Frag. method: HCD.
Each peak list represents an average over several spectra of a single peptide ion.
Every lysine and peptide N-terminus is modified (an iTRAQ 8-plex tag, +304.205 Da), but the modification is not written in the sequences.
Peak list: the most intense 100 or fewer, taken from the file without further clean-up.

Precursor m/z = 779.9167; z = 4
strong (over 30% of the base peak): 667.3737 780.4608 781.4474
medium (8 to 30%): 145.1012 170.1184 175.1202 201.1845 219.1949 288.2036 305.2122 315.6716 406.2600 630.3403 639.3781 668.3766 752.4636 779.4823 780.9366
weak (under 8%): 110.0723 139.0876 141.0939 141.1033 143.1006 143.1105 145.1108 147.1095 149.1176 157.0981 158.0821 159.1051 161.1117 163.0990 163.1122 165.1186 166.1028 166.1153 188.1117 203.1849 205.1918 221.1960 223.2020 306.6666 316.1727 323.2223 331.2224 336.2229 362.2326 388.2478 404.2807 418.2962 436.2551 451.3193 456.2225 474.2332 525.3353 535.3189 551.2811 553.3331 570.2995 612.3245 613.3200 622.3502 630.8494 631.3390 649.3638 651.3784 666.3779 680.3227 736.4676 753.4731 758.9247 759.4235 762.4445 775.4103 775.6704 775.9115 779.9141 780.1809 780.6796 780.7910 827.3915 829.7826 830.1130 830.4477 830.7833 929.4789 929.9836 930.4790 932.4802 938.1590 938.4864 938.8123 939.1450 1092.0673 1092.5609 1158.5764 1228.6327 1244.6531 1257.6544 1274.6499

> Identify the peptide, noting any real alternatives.
#1 MDEFKPEDELKPDPSDRR: 99%

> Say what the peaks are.
175.1202 (y1 +R) | 331.2224 (y2 +R) | 166.1153 (y2^2) | 630.3403 (y5 +PSD) | 315.6716 (y5^2) | 758.9247 (y10^2) | 929.4789 (y13^2 +PED) | 436.2551 (b1 +M) | 551.2811 (b2 +D) | 680.3227 (b3 +E) | 827.3915 (b4 +F) | 829.7826 (b13^3) | 612.3245 (y5-18) | 306.6666 (y5-18^2) | 775.4103 (parent-18^4) | 775.6704 (parent-17^4) | 779.9141 (parent^4) | 456.2225 (int PSDR) | 305.2122 (intact tag) | 316.1727 (y5^2 iso1) | 613.3200 (y5-18 iso1) | 631.3390 (y5 iso1) | 759.4235 (y10^2 iso1) | 775.9115 (parent-17^4 iso1) | 830.1130 (b13^3 iso1) | 830.4477 (b13^3 iso2) | 830.7833 (b13^3 iso3) | 929.9836 (y13^2 iso1) | 930.4790 (y13^2 iso2)

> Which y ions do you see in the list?
y1, y2, y5, y10 and y13.

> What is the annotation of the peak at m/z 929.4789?
The annotation at m/z 929.4789 is y13^2, which stands for the last 13 residues (PEDELKPDPSDRR), charge 2+.